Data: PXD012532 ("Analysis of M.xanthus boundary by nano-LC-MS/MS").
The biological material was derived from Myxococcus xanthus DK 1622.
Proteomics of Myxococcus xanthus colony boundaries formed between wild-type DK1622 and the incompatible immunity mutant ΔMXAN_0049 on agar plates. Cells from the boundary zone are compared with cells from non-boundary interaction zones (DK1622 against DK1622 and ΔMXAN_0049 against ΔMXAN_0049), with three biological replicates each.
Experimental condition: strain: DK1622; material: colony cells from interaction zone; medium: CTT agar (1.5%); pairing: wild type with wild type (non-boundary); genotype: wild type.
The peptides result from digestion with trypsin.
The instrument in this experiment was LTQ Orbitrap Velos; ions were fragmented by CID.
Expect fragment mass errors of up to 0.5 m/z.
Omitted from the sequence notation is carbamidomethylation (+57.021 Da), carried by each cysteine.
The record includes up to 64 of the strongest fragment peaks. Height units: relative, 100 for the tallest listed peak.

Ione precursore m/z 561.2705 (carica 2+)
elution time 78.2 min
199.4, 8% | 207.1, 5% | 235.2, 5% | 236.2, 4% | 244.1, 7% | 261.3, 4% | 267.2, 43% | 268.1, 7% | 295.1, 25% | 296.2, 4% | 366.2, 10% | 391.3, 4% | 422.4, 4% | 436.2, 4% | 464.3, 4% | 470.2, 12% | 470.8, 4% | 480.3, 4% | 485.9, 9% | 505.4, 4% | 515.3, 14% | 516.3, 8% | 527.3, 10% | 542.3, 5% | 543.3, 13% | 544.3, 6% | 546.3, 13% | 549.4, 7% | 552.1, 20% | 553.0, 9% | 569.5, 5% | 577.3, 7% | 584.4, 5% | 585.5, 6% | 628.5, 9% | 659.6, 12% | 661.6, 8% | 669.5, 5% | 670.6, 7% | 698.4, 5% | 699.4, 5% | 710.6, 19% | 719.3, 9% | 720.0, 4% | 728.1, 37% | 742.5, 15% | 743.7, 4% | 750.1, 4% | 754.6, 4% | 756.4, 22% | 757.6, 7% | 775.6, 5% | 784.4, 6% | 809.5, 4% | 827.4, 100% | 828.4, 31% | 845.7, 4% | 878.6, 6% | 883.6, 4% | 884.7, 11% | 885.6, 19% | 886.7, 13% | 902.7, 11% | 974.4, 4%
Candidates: {"FFASDYFPK": "firm, 99%"}
Mods: none
Error: +3.1 ppm
Cleavages seen: 5 of 8
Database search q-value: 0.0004
Neutral mass: 1120.526 Da
Stretches of unproven order: S4-Y6, P8-K9
Peaks accounted for:
244.1 y2
391.3 y3
756.4 y6
827.4 y7
974.4 y8
295.1 b2
366.2 b3
878.6 b7
809.5 y7-18
267.2 a2
552.1 prec-18(2+)
757.6 y6+i
828.4 y7+i